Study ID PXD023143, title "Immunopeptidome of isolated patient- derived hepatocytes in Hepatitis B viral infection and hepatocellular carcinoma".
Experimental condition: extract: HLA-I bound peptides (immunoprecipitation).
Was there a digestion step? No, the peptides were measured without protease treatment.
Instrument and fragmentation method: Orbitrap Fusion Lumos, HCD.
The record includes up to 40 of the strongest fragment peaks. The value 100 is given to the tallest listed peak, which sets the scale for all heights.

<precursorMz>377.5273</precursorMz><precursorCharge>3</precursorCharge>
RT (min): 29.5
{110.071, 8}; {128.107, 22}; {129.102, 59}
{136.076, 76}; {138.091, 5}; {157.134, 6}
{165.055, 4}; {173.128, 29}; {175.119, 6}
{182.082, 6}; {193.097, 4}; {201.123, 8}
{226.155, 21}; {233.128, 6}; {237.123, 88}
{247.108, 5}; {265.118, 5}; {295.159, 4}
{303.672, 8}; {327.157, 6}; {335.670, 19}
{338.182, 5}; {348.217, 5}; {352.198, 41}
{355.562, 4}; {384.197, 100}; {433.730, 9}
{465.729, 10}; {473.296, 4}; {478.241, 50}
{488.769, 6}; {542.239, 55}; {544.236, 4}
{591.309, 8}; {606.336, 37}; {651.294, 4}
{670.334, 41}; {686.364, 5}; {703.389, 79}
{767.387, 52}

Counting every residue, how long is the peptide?
Length: 9 residues.

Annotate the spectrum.
- 175.12: y1 +R
- 338.18: y2 +Y
- 542.24: y4 +GM(ox)
- 670.33: y5 +K
- 335.67: y5^2
- 767.39: y6 +P
- 384.20: y6^2
- 465.73: y7^2 +Y
- 201.12: b2 +VT
- 478.24: y4-CH4SO
- 606.34: y5-CH4SO
- 303.67: y5-CH4SO^2
- 327.16: y5-NH3^2
- 703.39: y6-CH4SO
- 352.20: y6-CH4SO^2
- 433.73: y7-CH4SO^2
- 173.13: a2
- 226.16: int. PK
- 237.12: int. TY-CO
- 247.11: int. TY-H2O
- 265.12: int. TY
- 136.08: imm(Y)

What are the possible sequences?
1) VTYPKGM(ox)YR [secure, 99%]

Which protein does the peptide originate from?
UDP-N-acetylhexosamine pyrophosphorylase-like protein 1 (UAP1L1, Q3KQV9), residues 121 to 129.

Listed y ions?
y1, y2, y4, y5, y6 and y7.

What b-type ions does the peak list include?
b2.

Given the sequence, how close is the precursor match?
Taking 377.5269 as the calculated m/z, the error equals +0.9 ppm.